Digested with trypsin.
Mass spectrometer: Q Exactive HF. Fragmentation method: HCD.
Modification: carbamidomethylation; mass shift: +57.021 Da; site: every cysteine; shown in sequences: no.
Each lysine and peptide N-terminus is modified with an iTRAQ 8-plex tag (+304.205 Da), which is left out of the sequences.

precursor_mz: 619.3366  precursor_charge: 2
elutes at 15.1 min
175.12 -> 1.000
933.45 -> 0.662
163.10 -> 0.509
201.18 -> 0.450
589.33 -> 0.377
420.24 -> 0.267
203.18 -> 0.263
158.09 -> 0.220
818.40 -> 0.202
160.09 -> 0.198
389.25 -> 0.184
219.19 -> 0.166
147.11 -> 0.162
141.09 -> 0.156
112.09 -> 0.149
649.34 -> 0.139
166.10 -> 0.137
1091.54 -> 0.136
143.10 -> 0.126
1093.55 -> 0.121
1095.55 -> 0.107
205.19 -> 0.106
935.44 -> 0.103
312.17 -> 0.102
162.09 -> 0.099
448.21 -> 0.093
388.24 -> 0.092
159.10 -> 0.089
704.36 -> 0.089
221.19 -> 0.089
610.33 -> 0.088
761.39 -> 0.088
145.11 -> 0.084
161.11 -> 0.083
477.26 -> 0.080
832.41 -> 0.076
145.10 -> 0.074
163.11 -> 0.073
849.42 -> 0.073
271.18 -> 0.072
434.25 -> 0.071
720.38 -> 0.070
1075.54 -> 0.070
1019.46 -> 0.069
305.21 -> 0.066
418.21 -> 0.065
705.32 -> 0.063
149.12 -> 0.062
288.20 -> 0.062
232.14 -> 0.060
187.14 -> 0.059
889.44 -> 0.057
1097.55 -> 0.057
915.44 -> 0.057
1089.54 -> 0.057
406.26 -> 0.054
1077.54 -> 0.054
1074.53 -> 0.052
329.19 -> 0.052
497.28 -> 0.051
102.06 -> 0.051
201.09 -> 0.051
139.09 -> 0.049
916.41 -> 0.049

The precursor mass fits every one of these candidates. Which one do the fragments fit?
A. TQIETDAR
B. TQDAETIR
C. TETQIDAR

(B)
Per candidate, the matched b and y ions number 4 for A, 10 for B and 3 for C.

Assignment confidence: 0.99
Labelled peaks: 175.12: y1 | 933.45: b6-NH3 | 589.33: y5 | 158.09: y1-NH3 | 389.25: y3 | 112.09: immonium R-NH3 | 649.34: b3 | 704.36: y6 | 610.33: prec-H2O 2+ | 832.41: y7 | 849.42: b5 | 271.18: y2-NH3 | 720.38: b4 | 288.20: y2 | 406.26: b1 | 102.06: immonium E